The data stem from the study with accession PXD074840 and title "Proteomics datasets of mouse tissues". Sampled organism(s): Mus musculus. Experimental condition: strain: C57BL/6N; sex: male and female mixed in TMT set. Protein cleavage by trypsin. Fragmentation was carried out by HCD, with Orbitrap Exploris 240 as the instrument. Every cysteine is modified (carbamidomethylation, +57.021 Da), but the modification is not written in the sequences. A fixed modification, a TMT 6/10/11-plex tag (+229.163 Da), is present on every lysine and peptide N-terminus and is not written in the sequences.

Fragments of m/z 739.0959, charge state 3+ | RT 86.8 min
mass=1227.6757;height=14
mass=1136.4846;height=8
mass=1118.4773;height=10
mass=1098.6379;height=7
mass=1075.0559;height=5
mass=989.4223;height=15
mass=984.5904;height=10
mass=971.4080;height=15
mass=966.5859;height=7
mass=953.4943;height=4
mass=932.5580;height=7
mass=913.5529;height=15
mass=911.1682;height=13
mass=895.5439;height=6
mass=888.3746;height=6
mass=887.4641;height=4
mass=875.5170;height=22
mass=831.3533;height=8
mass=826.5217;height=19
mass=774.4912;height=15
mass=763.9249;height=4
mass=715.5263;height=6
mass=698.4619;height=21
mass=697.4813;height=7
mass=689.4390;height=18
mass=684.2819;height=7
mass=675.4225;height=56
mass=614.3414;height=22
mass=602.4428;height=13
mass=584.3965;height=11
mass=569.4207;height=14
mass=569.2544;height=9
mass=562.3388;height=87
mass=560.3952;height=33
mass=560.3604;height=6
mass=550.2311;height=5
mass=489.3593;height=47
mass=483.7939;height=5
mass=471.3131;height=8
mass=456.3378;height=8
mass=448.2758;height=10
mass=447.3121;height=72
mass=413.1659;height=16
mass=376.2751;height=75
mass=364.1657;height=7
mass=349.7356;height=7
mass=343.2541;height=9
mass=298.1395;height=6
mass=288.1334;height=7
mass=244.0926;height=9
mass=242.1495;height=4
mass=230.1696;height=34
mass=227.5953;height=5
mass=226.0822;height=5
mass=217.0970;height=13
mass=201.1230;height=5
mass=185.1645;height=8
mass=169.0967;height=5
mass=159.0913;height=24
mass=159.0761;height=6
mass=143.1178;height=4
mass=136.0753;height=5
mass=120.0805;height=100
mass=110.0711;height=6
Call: LLLEQSANEIWEAIK [firm]
Error: -0.3 ppm
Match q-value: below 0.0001
Taxon: Mus musculus
Neutral mass: 2214.266 Da
Order not shown by the fragments: none
Peak identities: 159.0913 (Imm-W), 230.1696 (cleaved tag), 343.2541 (b(1)), 376.2751 (y(1)), 456.3378 (b(2)), 489.3593 (y(2)), 560.3952 (y(3)), 569.4207 (b(3)), 689.4390 (y(4)), 698.4619 (b(4)), 826.5217 (b(5)), 875.5170 (y(5)), 895.5439 (b(6)-18), 913.5529 (b(6)), 966.5859 (b(7)-18), 984.5904 (b(7)), 1098.6379 (b(8)), 1227.6757 (b(9))